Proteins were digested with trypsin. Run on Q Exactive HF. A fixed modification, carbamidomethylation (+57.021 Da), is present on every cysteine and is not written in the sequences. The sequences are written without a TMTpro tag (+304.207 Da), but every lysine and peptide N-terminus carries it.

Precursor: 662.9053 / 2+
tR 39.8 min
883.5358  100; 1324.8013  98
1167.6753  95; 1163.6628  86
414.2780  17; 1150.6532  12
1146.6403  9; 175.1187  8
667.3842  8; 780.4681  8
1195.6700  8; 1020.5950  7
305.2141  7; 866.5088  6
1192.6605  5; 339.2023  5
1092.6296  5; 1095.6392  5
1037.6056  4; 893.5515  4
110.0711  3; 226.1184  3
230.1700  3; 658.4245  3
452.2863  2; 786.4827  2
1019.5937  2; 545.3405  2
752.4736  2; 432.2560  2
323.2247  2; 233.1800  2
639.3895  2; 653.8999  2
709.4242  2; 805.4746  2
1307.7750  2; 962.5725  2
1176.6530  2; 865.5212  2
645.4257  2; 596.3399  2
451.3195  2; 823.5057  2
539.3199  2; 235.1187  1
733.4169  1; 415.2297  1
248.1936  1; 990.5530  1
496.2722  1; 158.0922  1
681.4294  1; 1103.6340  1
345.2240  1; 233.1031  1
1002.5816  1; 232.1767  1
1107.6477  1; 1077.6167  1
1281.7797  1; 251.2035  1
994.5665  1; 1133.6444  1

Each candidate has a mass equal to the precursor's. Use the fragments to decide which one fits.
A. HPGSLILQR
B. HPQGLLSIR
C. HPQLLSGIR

HPQLLSGIR, candidate C.

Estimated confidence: 99%
Matched peaks: 110.07 = H immonium | 158.09 = y1-NH3 | 175.12 = y1 | 305.21 = tag ion | 339.20 = int PQL | 345.22 = y3 | 414.28 = a1 | 415.23 = y4-NH3 | 432.26 = y4 | 452.29 = int PQLL | 539.32 = b2 | 545.34 = y5 | 596.34 = int PQLLSG | 639.39 = a3 | 653.90 = parent-H2O 2+ | 658.42 = y6 | 667.38 = b3 | 752.47 = a4 | 780.47 = b4 | 786.48 = y7 | 865.52 = y8-H2O | 866.51 = y8-NH3 | 883.54 = y8 | 893.55 = b5 | 962.57 = b6-H2O | 1019.59 = b7-H2O | 1037.61 = b7 | 1324.80 = parent